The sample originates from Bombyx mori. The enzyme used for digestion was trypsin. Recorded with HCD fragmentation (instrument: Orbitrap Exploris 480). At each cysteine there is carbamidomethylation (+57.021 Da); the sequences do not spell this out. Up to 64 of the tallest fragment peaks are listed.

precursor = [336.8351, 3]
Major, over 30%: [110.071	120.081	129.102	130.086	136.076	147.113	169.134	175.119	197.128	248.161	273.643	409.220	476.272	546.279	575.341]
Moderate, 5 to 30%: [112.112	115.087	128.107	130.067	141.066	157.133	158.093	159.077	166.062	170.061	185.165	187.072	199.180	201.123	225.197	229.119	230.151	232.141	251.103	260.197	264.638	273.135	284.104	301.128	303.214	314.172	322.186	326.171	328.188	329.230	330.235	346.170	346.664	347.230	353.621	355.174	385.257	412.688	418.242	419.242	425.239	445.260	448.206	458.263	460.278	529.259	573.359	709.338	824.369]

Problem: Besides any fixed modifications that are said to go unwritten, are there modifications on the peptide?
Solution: None to report.

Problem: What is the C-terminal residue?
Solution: Arginine [R].

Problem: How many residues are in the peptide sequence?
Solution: 8 residues long.

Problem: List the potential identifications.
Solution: LADYHSFR [very high]

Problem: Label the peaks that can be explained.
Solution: imm(H) 110.071 | imm(F) 120.081 | imm(Y) 136.076 | a(2) 157.133 | y(1)-NH3 158.093 | y(1) 175.119 | y(4)-H2O++ 264.638 | y(4)++ 273.643 | y(2) 322.186 | y(5)-H2O++ 346.170 | y(5)-NH3++ 346.664 | y(5)++ 355.174 | y(3) 409.220 | y(6)++ 412.688 | y(7)++ 448.206 | y(4) 546.279 | y(5) 709.338 | y(6) 824.369

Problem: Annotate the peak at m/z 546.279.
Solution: The peak at m/z 546.279 is the ion y(4), which here means the last 4 residues (HSFR), charge 1+.

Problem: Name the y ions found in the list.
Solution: y1, y2, y3, y4, y5, y6 and y7.